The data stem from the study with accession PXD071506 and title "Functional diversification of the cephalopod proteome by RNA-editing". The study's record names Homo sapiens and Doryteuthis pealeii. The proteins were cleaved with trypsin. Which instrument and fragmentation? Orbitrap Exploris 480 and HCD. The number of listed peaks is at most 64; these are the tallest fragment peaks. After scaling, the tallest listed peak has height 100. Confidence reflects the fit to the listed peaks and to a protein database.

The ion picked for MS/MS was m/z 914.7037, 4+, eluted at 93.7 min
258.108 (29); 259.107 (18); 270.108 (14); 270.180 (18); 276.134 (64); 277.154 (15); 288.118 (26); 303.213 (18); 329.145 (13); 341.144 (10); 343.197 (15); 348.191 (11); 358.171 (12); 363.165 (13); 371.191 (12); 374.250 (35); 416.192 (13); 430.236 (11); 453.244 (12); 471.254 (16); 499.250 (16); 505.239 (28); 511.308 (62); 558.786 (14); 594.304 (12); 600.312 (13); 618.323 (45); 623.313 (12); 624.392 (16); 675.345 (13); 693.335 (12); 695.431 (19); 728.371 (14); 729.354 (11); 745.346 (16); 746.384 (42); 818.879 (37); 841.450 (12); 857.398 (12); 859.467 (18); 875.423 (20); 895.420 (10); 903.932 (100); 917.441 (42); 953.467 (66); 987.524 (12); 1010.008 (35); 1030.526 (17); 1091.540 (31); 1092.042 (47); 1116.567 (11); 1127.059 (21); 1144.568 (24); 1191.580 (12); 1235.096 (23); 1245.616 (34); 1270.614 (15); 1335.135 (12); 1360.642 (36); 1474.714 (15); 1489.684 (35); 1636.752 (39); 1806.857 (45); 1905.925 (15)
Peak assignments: int. QE at 258.108; b2-NH3 at 259.107; int. EAS-H2O at 270.108; int. LVG at 270.180; b2 at 276.134; int. YL at 277.154; int. EAS at 288.118; y2 at 303.213; int. QEA at 329.145; int. SAAI at 343.197; int. AYL at 348.191; int. QSAA at 358.171; b3 at 363.165; int. LQE at 371.191; y3 at 374.250; b4-H2O at 416.192; b5 at 505.239; y4 at 511.308; b6-H2O at 600.312; b6 at 618.323; y10++ at 623.313; y5 at 624.392; b7 at 675.345; y6 at 695.431; b8-H2O at 728.371; b8-NH3 at 729.354; y12++ at 745.346; b8 at 746.384; y13++ at 818.879; b9-H2O at 841.450; b9 at 859.467; y14++ at 875.423; y15-NH3++ at 895.420; y15++ at 903.932; y7 at 917.441; y16++ at 953.467; b10 at 987.524; y17++ at 1010.008; y8 at 1030.526; y18++ at 1091.540; y18++ 13C at 1092.042; b11 at 1116.567; y19++ at 1127.059; y9 at 1144.568; y20++ at 1191.580; y21++ at 1235.096; y10 at 1245.616; y22++ at 1270.614; y23++ at 1335.135; y11 at 1360.642; b15 at 1474.714; y12 at 1489.684; y13 at 1636.752; y15 at 1806.857; y16 at 1905.925
Putative peptide: FQSAAIGALQEASEAYLVGLFEDTNLC[+119.0041]AIHAKR (0.90)
Error: +1.3 ppm | Bonds covered: 29 of 32 | Protein: Histone H3.3 (H3-3A, P84243) | Precursor neutral mass: 3654.786 Da